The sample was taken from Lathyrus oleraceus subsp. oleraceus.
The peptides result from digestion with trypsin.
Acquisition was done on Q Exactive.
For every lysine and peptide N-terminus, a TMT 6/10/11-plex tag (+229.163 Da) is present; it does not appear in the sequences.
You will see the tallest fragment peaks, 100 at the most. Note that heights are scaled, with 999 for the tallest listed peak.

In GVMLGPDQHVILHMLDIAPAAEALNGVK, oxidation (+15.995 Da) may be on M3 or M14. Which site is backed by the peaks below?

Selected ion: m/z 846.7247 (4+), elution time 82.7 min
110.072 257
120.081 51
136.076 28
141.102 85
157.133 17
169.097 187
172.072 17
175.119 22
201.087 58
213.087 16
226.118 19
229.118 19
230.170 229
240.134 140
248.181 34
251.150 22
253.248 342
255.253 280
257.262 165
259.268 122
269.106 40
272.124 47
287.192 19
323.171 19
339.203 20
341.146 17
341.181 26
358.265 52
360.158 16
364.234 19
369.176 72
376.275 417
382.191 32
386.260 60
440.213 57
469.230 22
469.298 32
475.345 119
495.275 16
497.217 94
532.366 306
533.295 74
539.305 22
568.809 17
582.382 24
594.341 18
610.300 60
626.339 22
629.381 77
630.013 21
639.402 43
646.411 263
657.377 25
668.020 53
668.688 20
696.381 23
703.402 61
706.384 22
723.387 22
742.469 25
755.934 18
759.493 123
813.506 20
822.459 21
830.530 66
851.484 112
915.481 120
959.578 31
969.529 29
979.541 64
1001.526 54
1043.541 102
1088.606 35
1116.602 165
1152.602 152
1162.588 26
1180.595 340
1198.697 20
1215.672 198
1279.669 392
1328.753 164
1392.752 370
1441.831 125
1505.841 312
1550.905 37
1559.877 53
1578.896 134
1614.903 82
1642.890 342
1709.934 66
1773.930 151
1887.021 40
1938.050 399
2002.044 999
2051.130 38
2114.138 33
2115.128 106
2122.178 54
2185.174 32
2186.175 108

The modified residue is M3: GVM(ox)LGPDQHVILHMLDIAPAAEALNGVK. ion(s): b10 at 1279.669, b11 at 1392.752 and b13 at 1642.890 | fits: M3 | does not fit: M14.

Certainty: very strong
Fragment annotation: b16 (2002.044), y1 (376.275), b16-CH4SO (1938.050), b10 (1279.669), b11 (1392.752), b13 (1642.890), b9 (1180.595), b12 (1505.841), y3 (532.366), y4 (646.411), imm H (110.072), whole tag (230.170), b10-CH4SO (1215.672), internal AP (169.097), b9-CH4SO (1116.602), b11-CH4SO (1328.753), a9 (1152.602), b14 (1773.930), internal APA (240.134), b13-CH4SO (1578.896), b12-CH4SO (1441.831), y5 (759.493), b7 (915.481), y2 (475.345), b7-CH4SO (851.484), b18 (2186.175), b17 (2115.128), b8 (1043.541), internal HMLD (497.217), internal AP-CO (141.102), a13 (1614.903), y4-NH3 (629.381), b3 (533.295), internal PAAE (369.176), b14-CH4SO (1709.934), y6 (830.530), b8-CH4SO (979.541), b5 (703.402), b2 (386.260), internal AE (201.087), internal PAAEA (440.213), b16^2 (1001.526), b18-CH4SO (2122.178), b16^3 (668.020), a2 (358.265), internal AAE (272.124), b5-CH4SO (639.402), b15 (1887.021), internal HM (269.106), b17-CH4SO (2051.130), b3-CH4SO (469.298), internal LHM (382.191), y7 (959.578), b9-H2O (1162.588), y5-NH3 (742.469), b4-CH4SO (582.382), internal LH (251.150), y6-NH3 (813.506), y10 (1198.697), internal LD (229.118), b1 (287.192), internal ILH (364.234), internal NG (172.072), internal PDQ (341.146), internal PD (213.087), internal MLD (360.158), internal ILHM (495.275)